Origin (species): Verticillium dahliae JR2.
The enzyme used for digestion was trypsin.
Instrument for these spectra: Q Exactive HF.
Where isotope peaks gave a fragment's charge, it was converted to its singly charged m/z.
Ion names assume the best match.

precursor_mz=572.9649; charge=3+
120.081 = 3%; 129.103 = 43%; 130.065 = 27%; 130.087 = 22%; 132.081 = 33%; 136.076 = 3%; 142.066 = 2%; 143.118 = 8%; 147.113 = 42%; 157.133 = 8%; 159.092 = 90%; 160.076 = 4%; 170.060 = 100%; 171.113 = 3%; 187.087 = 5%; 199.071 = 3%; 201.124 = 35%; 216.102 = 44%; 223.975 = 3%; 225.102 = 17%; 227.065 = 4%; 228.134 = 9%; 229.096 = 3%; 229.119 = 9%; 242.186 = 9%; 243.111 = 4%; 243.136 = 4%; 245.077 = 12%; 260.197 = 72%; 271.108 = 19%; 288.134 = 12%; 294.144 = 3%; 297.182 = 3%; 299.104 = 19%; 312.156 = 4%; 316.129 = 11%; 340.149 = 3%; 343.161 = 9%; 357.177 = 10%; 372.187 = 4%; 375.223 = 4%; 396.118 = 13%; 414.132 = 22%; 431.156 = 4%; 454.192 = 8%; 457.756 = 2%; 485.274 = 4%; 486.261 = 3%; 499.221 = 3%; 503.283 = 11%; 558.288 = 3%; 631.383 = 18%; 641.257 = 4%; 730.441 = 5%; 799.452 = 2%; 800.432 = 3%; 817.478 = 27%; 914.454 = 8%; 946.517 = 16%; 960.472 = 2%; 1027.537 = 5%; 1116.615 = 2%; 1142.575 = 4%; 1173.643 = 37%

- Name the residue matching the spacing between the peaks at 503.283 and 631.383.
  The gap is 128.100, which matches lysine (K), residue mass 128.095.

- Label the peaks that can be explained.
  147.113 = y1; 260.197 = y2; 375.223 = y3; 503.283 = y4; 631.383 = y5; 730.441 = y6; 817.478 = y7; 946.517 = y8; 1116.615 = y10; 1173.643 = y11; 316.129 = b2; 431.156 = b3; 129.103 = y1-H2O; 130.087 = y1-NH3; 242.186 = y2-H2O; 485.274 = y4-H2O; 486.261 = y4-NH3; 243.136 = y4-H2O++; 288.134 = a2; 143.118 = internal IG-CO; 171.113 = internal IG; 201.124 = internal DI-CO; 227.065 = internal ED-H2O; 228.134 = internal IGG; 229.119 = internal DI; 245.077 = internal ED; 343.161 = internal DIGG; 357.177 = internal QDL; 372.187 = internal KQD; 159.092 = immonium W

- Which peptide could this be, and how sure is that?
  - WEDIGGLESVKQDLK (very strong, 99%)